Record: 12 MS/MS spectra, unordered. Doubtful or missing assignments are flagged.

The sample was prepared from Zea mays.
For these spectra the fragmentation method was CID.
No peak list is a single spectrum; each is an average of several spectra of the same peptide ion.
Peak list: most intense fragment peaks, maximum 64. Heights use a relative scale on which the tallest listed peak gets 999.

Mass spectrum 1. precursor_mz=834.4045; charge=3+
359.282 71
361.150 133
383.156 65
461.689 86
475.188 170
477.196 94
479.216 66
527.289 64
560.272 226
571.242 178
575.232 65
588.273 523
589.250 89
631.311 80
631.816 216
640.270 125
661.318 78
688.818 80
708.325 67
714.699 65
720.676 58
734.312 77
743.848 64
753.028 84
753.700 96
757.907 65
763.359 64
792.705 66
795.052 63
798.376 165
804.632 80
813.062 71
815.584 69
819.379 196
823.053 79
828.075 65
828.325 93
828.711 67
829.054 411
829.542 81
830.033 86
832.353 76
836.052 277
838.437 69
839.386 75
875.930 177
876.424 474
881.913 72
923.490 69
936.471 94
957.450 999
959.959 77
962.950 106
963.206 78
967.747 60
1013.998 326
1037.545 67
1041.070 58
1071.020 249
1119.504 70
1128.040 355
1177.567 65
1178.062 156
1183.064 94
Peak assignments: 361.150 (b3) | 475.188 (b4) | 560.272 (a5) | 571.242 (b5-NH3) | 588.273 (b5) | 631.311 (y12^2+) | 688.818 (y13^2+) | 734.312 (b6-NH3) | 813.062 (parent-CH4SO^3+) | 819.379 (y15^2+) | 828.711 (parent-NH3^3+) | 875.930 (y16^2+) | 957.450 (y17^2+) | 1013.998 (y18^2+) | 1071.020 (y19^2+) | 1119.504 (y20-NH3^2+) | 1128.040 (y20^2+) | 1177.567 (y21^2+) | 1178.062 (y21^2+ 13C)
First choice: M(+15.99)VNNIYLNFDALHGDKDHGGVR
How sure: fairly confident, 90%

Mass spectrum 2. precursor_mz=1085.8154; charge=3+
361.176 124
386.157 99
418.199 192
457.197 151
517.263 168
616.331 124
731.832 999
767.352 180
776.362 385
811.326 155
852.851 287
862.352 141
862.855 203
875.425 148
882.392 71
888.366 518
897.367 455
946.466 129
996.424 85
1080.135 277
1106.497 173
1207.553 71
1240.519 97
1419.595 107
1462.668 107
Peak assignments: 361.176 (y3) | 386.157 (b4) | 418.199 (y4) | 457.197 (b5) | 517.263 (y5) | 616.331 (y6) | 731.832 (y14^2+) | 767.352 (y15^2+) | 776.362 (y7) | 811.326 (b15^2+) | 852.851 (b16-H2O^2+) | 875.425 (y8) | 882.392 (y17^2+) | 888.366 (b17-H2O^2+) | 897.367 (b17^2+) | 946.466 (y9) | 996.424 (b19^2+) | 1080.135 (parent-NH3^3+) | 1106.497 (y10) | 1207.553 (y11) | 1240.519 (b24^2+) | 1419.595 (b27^2+) | 1462.668 (y14)
First choice: N(+0.98)AQAAGVTAHYYEDETAPTGTC(+57.02)AVC(+57.02)VVGGER
How sure: leaning, 75%
Not ruled out: NAQ(+0.98)AAGVTAHYYEDETAPTGTC(+57.02)AVC(+57.02)VVGGER [doubtful, 20%]

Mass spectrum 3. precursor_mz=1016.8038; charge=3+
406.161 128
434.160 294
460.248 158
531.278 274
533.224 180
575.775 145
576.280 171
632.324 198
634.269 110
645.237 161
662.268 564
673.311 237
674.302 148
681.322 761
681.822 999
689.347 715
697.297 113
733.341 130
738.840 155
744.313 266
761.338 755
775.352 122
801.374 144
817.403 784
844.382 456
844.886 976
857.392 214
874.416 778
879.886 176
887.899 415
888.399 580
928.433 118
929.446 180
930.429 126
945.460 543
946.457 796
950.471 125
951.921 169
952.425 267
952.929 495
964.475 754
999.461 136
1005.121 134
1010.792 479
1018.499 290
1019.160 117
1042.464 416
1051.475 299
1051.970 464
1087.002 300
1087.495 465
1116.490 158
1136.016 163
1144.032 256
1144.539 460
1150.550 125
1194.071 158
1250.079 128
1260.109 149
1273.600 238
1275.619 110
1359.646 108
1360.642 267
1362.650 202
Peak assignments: 434.160 (b4) | 460.248 (y4) | 531.278 (y5) | 533.224 (b5) | 575.775 (y10^2+) | 576.280 (y10^2+ 13C) | 632.324 (y6) | 634.269 (a6) | 645.237 (b6-NH3) | 662.268 (b6) | 673.311 (y12-NH3^2+) | 681.822 (y12^2+) | 689.347 (y7) | 733.341 (a7) | 738.840 (y13^2+) | 744.313 (b7-NH3) | 761.338 (b7) | 817.403 (y8) | 844.886 (y15^2+) | 857.392 (b8-NH3) | 874.416 (b8) | 879.886 (y16-NH3^2+) | 888.399 (y16^2+) | 928.433 (b9-NH3) | 945.460 (b9) | 946.457 (y9-H2O) | 952.929 (y17^2+) | 964.475 (y9) | 999.461 (b10-NH3) | 1010.792 (parent-H2O^3+) | 1136.016 (y21-NH3^2+) | 1144.539 (b11) | 1150.550 (y10) | 1194.071 (y22^2+) | 1250.079 (y23-NH3^2+) | 1273.600 (b12) | 1360.642 (b13) | 1362.650 (y12)
First choice: NDGFVEVLAAQQ(+0.98)SPDNPN(+0.98)WFQGTADAVR
How sure: tentative, 50%
Not ruled out: NDGFVEVLAAQ(+0.98)QSPDNPN(+0.98)WFQGTADAVR [tentative, 40%]; NDGFVEVLAAQQ(+0.98)SPDN(+0.98)PNWFQGTADAVR [doubtful, 5%]

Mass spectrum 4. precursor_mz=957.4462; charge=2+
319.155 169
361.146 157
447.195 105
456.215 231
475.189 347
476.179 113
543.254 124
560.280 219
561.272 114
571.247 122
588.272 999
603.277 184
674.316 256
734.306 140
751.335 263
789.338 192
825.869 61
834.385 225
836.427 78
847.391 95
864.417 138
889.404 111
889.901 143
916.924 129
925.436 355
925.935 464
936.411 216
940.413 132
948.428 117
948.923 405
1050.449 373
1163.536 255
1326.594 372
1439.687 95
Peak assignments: 319.155 (y3) | 361.146 (b3) | 447.195 (a4) | 456.215 (y4) | 475.189 (b4) | 560.280 (a5) | 571.247 (b5-NH3) | 588.272 (b5) | 603.277 (y5) | 674.316 (y6) | 734.306 (b6-NH3) | 751.335 (b6) | 789.338 (y7) | 825.869 (y14-NH3^2+) | 834.385 (y14^2+) | 836.427 (a7) | 847.391 (b7-NH3) | 864.417 (b7) | 925.436 (parent-CH4SO^2+) | 925.935 (parent-CH4SO^2+ 13C) | 936.411 (y8) | 948.428 (parent-H2O^2+) | 948.923 (parent-NH3^2+) | 1050.449 (y9) | 1163.536 (y10) | 1326.594 (y11) | 1439.687 (y12)
First choice: M(+15.99)VNNIYLNFDAFHGDK
How sure: confident, 99%

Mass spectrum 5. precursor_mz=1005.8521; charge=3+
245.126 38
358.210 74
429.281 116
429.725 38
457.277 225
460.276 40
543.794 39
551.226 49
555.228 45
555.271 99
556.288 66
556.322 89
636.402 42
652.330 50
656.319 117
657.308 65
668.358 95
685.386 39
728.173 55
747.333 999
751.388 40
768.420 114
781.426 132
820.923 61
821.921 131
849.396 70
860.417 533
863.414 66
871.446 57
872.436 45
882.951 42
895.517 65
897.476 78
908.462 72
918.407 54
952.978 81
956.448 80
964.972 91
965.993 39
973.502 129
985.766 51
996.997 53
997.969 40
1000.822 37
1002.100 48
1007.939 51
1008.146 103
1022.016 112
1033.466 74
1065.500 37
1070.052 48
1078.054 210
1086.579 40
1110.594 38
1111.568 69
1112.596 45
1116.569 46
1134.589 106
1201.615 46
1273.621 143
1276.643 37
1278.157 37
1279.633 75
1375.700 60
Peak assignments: 245.126 (b2) | 358.210 (b3) | 429.281 (a4) | 457.277 (b4) | 543.794 (y9^2+) | 555.271 (internal PLQTD) | 668.358 (internal PLQTDL) | 747.333 (y6) | 768.420 (b7) | 820.923 (y14^2+) | 860.417 (y7) | 871.446 (y15^2+) | 952.978 (y16^2+) | 973.502 (y8) | 1086.579 (y9) | 1201.615 (y10)
First choice: MLIVPDVQ(+0.98)DVYTPLQTDLILPVSEC(+57.02)R
How sure: confident, 98%

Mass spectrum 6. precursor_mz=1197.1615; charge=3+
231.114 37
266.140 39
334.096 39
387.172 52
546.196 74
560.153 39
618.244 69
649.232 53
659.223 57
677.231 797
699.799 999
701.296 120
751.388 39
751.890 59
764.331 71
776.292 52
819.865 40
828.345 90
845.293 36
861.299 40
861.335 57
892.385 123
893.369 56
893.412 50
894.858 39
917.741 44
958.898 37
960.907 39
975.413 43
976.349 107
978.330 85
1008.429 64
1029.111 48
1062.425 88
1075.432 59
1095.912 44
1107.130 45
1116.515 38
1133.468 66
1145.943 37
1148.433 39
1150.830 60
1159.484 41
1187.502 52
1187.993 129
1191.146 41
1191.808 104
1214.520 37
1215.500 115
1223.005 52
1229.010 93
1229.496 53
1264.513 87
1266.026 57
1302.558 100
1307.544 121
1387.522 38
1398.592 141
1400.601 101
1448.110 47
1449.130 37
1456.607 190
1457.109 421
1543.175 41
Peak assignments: 387.172 (y3-H2O) | 560.153 (b5-H2O) | 659.223 (b6-H2O) | 677.231 (b6) | 699.799 (y14^2+) | 764.331 (y15^2+) | 819.865 (y16-H2O^2+) | 861.335 (b8) | 976.349 (b9) | 1062.425 (y10) | 1133.468 (y11) | 1159.484 (y22^2+) | 1187.502 (y12-NH3) | 1187.993 (y23^2+) | 1191.146 (parent-H2O^3+) | 1214.520 (y24-H2O^2+) | 1215.500 (b12) | 1307.544 (y26^2+) | 1398.592 (y14) | 1448.110 (y29-H2O^2+) | 1457.109 (y29^2+)
First choice: MDTDDVPSDPAAGSDVTMQEQ(+0.98)PPAAGN(+0.98)GAQDNEEK
How sure: tentative, 40%
Not ruled out: MDTDDVPSDPAAGSDVTMQ(+0.98)EQPPAAGN(+0.98)GAQDNEEK [doubtful, 25%]; MDTDDVPSDPAAGSDVTMQEQ(+0.98)PPAAGNGAQDN(+0.98)EEK [doubtful, 10%]; MDTDDVPSDPAAGSDVTMQ(+0.98)EQPPAAGNGAQDN(+0.98)EEK [doubtful, 5%]; anything else [doubtful, 20%]

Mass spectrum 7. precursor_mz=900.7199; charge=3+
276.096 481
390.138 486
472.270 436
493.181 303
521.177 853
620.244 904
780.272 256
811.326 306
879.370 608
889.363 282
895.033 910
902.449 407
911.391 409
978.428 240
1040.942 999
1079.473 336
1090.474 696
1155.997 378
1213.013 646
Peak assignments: 276.096 (b2) | 390.138 (b3) | 472.270 (y4) | 493.181 (a4) | 521.177 (b4) | 620.244 (b5) | 780.272 (b6) | 811.326 (b13^2+) | 879.370 (parent-CH4SO^3+) | 895.033 (parent-NH3^3+) | 911.391 (y15^2+) | 978.428 (y8) | 1040.942 (y17^2+) | 1079.473 (y9) | 1090.474 (y18^2+) | 1155.997 (y19^2+)
First choice: M(+15.99)QNMVC(+57.02)VETMMHLTC(+57.02)TNMPVEK
How sure: fairly confident, 90%

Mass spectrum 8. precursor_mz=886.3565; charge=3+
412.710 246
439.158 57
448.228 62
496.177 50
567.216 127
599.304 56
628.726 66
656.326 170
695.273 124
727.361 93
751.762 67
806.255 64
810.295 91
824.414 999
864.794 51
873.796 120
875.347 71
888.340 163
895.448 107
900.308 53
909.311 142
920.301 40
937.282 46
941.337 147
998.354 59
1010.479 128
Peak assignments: 412.710 (y10^2+) | 439.158 (b3) | 448.228 (y11^2+) | 496.177 (b4) | 567.216 (b5) | 599.304 (y7) | 656.326 (y8) | 695.273 (b7) | 727.361 (y9) | 810.295 (b8) | 824.414 (y10) | 895.448 (y11) | 941.337 (b9) | 998.354 (b10) | 1010.479 (y12)
First choice: M(+15.99)YQGAGADMGGSGGM(+15.99)DEDAPAGSGGPGPK
How sure: fairly confident, 85%
Not ruled out: anything else [doubtful, 15%]

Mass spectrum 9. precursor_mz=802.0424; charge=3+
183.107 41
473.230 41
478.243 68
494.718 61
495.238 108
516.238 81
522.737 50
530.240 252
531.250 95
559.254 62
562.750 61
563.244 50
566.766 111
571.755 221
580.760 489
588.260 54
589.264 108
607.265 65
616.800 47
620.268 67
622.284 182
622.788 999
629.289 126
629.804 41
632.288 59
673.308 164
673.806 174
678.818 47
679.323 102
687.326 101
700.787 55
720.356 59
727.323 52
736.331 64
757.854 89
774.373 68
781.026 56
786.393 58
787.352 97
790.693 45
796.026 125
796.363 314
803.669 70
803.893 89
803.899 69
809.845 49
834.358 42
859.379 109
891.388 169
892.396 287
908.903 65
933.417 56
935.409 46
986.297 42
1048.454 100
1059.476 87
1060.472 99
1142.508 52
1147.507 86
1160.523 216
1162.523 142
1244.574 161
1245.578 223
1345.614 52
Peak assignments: 473.230 (y3) | 494.718 (b9^2+) | 530.240 (b10^2+) | 571.755 (b11-H2O^2+) | 580.760 (b11^2+) | 588.260 (y4) | 620.268 (b12-H2O^2+) | 622.284 (b5) | 622.788 (y10^2+) | 629.289 (b12^2+) | 673.308 (y11^2+) | 673.806 (y11^2+ 13C) | 678.818 (b13^2+) | 687.326 (y5) | 727.323 (b14-H2O^2+) | 736.331 (b14^2+) | 786.393 (y6) | 796.026 (parent-H2O^3+) | 796.363 (parent-NH3^3+) | 809.845 (b15^2+) | 834.358 (b7) | 859.379 (b16^2+) | 891.388 (b8) | 908.903 (b17^2+) | 933.417 (y7) | 1048.454 (y8) | 1059.476 (b10) | 1060.472 (b10 13C) | 1142.508 (b11-H2O) | 1147.507 (y9) | 1160.523 (b11) | 1244.574 (y10) | 1245.578 (y10 13C) | 1345.614 (y11)
First choice: LNEHQPN(+0.98)GPATPVDM(+15.99)VVDYYK
How sure: confident, 98%

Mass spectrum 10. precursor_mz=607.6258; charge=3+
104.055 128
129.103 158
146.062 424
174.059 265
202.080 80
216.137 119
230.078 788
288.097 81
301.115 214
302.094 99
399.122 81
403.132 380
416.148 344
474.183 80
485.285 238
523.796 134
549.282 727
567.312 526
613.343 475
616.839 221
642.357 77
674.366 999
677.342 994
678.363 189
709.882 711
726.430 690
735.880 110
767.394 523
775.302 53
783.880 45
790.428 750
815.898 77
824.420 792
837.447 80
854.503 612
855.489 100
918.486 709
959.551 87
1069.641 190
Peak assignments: 104.055 (M immonium) | 146.062 (a1) | 174.059 (b1) | 202.080 (internal ND-CO) | 216.137 (internal SK) | 230.078 (internal ND) | 288.097 (b2) | 301.115 (internal NDA) | 403.132 (b3) | 416.148 (internal NDAD) | 485.285 (y4-CH4SO) | 523.796 (y8^2+) | 549.282 (y4) | 567.312 (y9^2+) | 613.343 (y5-CH4SO) | 616.839 (y10^2+) | 642.357 (y11-CH4SO^2+) | 674.366 (y11^2+) | 677.342 (y5) | 709.882 (y12^2+) | 726.430 (y6-CH4SO) | 767.394 (y13^2+) | 775.302 (b7) | 790.428 (y6) | 815.898 (y14-NH3^2+) | 824.420 (y14^2+) | 918.486 (y7)
First choice: (+42.01)-MNDADVSKQIQQM(+15.99)VR
How sure: confident, 99%

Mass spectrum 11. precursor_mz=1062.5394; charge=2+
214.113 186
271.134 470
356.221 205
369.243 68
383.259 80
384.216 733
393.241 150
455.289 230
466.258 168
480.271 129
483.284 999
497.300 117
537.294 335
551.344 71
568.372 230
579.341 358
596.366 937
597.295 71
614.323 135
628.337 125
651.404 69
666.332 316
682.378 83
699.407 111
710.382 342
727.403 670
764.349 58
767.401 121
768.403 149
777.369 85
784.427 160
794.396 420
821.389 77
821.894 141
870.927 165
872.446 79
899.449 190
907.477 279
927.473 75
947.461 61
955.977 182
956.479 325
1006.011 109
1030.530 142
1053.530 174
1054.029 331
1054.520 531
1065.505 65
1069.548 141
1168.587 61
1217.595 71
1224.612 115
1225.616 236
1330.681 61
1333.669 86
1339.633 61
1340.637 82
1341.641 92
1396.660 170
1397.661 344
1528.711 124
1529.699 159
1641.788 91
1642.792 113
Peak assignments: 214.113 (b2) | 271.134 (b3) | 356.221 (a4) | 369.243 (internal VGIV) | 383.259 (internal GIVL) | 384.216 (b4) | 393.241 (y3) | 455.289 (a5) | 466.258 (b5-NH3) | 480.271 (y4) | 483.284 (b5) | 537.294 (y5) | 568.372 (a6) | 579.341 (b6-NH3) | 596.366 (b6) | 666.332 (y6) | 699.407 (a7) | 710.382 (b7-NH3) | 727.403 (b7) | 767.401 (b8-NH3) | 777.369 (y7-H2O) | 784.427 (b8) | 821.389 (y15^2+) | 821.894 (y15^2+ 13C) | 870.927 (y16^2+) | 899.449 (b9) | 927.473 (y17^2+) | 947.461 (y18-NH3^2+) | 955.977 (y18^2+) | 956.479 (b10) | 1030.530 (parent-CH4SO^2+) | 1053.530 (parent-H2O^2+) | 1054.029 (parent-NH3^2+) | 1054.520 (parent-NH3^2+ 13C) | 1069.548 (b11) | 1168.587 (y10) | 1225.616 (y11) | 1340.637 (y12) | 1341.641 (y12 13C) | 1397.661 (y13) | 1528.711 (y14) | 1529.699 (y14 13C) | 1641.788 (y15) | 1642.792 (y15 13C)
First choice: NVGIVLMGDGLM(+15.99)IQ(+0.98)EGSFVK
How sure: confident, 99%

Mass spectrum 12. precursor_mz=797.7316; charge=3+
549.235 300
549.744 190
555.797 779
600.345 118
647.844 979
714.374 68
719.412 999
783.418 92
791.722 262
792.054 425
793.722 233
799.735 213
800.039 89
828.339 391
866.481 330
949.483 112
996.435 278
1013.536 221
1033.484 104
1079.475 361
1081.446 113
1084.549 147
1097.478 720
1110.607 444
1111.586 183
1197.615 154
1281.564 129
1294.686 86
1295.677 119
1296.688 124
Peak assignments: 549.235 (b10^2+) | 549.744 (b10^2+ 13C) | 555.797 (y10^2+) | 647.844 (y12^2+) | 719.412 (y7) | 791.722 (parent-H2O^3+) | 792.054 (parent-NH3^3+) | 828.339 (b7) | 866.481 (y8) | 949.483 (y18-NH3^2+) | 996.435 (b9) | 1013.536 (y9) | 1033.484 (b10-CH4SO) | 1079.475 (b10-H2O) | 1097.478 (b10) | 1110.607 (y10) | 1197.615 (y11) | 1281.564 (b12) | 1294.686 (y12) | 1295.677 (y12 13C) | 1296.688 (y12 13C2)
First choice: M(+15.99)EEAHLTPATPSPFFPLAGPHK
How sure: fairly confident, 90%